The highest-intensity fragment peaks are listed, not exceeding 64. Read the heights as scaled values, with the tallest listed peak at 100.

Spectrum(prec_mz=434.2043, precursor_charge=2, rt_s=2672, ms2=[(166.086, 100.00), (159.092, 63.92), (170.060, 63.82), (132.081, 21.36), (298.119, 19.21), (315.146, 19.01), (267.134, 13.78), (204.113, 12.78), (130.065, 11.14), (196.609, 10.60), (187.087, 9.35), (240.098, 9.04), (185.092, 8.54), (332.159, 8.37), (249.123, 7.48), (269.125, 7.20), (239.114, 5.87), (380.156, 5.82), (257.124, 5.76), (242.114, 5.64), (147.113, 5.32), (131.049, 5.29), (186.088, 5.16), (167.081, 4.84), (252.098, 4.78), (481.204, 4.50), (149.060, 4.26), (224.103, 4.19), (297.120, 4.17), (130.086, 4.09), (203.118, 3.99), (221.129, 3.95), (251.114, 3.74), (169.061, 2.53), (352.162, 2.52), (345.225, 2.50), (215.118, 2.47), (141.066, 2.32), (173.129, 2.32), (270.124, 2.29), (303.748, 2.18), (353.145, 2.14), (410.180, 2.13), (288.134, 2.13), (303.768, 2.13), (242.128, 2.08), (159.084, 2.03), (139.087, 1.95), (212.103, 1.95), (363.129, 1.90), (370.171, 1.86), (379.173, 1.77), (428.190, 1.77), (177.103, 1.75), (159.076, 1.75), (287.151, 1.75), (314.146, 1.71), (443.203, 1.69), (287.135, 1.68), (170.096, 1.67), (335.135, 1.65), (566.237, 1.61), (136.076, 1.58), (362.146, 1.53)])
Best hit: WQQGTTF (confidence 80%)
Precursor neutral mass: 866.394 Da
Ions assigned: y1 166.09 | Imm-W 159.09 | b2-17 298.12 | b2 315.15 | y2 267.13 | y2-18 249.12 | int. QGT-18 269.13 | int. QQ 257.12 | int. QG 186.09 | int. GT-18 141.07 | int. GT 159.08 | a2 287.15 | int. QQG 314.15 | b3 443.20 | int. QGT 287.14

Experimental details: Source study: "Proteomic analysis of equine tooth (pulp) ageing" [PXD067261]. The analysed material came from Equus caballus. Label-free proteomics of horse cheek tooth dental pulp to characterise protein changes with ageing and dental disease. Teeth came from mature adult, old healthy and diseased (apical infection) horses, with old healthy teeth as age-matched controls for disease. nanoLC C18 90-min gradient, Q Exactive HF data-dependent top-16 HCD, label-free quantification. The sample: material: dental pulp of cheek tooth; extract: guanidine hydrochloride extract. Protein digestion was performed with trypsin. Instrument: Q Exactive HF.